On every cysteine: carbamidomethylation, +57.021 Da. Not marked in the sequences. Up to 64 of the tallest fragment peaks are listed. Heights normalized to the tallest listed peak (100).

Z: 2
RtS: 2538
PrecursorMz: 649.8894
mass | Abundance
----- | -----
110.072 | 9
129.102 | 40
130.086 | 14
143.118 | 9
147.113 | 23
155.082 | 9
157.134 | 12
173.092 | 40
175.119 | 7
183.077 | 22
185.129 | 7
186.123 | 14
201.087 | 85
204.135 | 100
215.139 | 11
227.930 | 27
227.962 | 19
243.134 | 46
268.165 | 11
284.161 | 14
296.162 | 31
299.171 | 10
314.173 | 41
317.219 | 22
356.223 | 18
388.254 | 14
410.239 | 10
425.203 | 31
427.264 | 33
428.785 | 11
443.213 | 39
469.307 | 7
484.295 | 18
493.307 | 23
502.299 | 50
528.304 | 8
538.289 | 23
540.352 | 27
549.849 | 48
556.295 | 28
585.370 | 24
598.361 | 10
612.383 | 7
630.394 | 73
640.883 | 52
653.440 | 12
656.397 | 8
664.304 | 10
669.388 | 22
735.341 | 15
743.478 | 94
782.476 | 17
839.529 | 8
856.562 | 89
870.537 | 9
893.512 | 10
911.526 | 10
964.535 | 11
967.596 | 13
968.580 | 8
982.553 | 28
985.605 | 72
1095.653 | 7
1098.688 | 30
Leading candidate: EALELLKNAIGK
Match confidence: confident, 99%
Not ruled out: nothing close
Matched intensity: 83%; Backbone bonds with an ion: 11 of 11; Taxon: Heterocephalus glaber; Neutral mass: 1297.764 Da
Fragment ions: 147.113 = y1, 204.135 = y2, 317.219 = y3, 388.254 = y4, 502.299 = y5, 630.394 = y6, 743.478 = y7, 856.562 = y8, 428.785 = y8++, 985.605 = y9, 493.307 = y9++, 1098.688 = y10, 549.849 = y10++, 585.370 = y11++, 201.087 = b2, 314.173 = b3, 443.213 = b4, 556.295 = b5, 669.388 = b6, 911.526 = b8, 982.553 = b9, 1095.653 = b10, 129.102 = y1-H2O, 130.086 = y1-NH3, 186.123 = y2-H2O, 839.529 = y8-NH3, 967.596 = y9-H2O, 968.580 = y9-NH3, 183.077 = b2-H2O, 296.162 = b3-H2O, 425.203 = b4-H2O, 538.289 = b5-H2O, 893.512 = b8-H2O, 173.092 = a2, 528.304 = a5, 640.883 = p-H2O++, 157.134 = int AL-CO, 185.129 = int AL, 215.139 = int LE-CO, 243.134 = int LE, 299.171 = int NAI, 427.264 = int LKNA

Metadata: Organisms in this study: Mus musculus and Heterocephalus glaber. The sample: extract: in-gel tryptic digest. Digestion: trypsin. The mass spectrometer used was Orbitrap Exploris 480, with HCD as the fragmentation method.